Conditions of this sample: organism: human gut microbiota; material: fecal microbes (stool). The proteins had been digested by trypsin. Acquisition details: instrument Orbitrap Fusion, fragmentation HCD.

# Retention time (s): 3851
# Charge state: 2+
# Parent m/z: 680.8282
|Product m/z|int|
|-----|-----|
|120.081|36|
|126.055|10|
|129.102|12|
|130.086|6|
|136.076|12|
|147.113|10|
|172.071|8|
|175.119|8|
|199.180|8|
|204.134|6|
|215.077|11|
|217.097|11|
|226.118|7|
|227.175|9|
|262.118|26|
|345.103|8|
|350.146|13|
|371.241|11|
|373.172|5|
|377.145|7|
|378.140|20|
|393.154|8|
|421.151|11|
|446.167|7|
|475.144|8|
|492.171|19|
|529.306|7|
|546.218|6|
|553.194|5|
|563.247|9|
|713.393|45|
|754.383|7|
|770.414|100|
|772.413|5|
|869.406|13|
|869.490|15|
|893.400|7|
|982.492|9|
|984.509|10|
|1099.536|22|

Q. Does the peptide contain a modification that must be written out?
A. Yep: formylation on S3.

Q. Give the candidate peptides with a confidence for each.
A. FNS(+27.99)DVGPSGTPVR, 90%

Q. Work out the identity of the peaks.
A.
ion	m/z
Imm-F	120.081
y1	175.119
b2	262.118
internal NS(+27.99)D	345.103
y3	371.241
b3	377.145
b4-NH3	475.144
b4	492.171
y5	529.306
y7	713.393
y8	770.414
y9	869.490
y10	984.509
y11	1099.536

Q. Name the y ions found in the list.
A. y1, y3, y5, y7, y8, y9, y10 and y11.

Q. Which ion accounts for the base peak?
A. The peak at m/z 770.414 is the ion y8, which here means the last 8 residues (GPSGTPVR), charge 1+.

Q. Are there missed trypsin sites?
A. None present.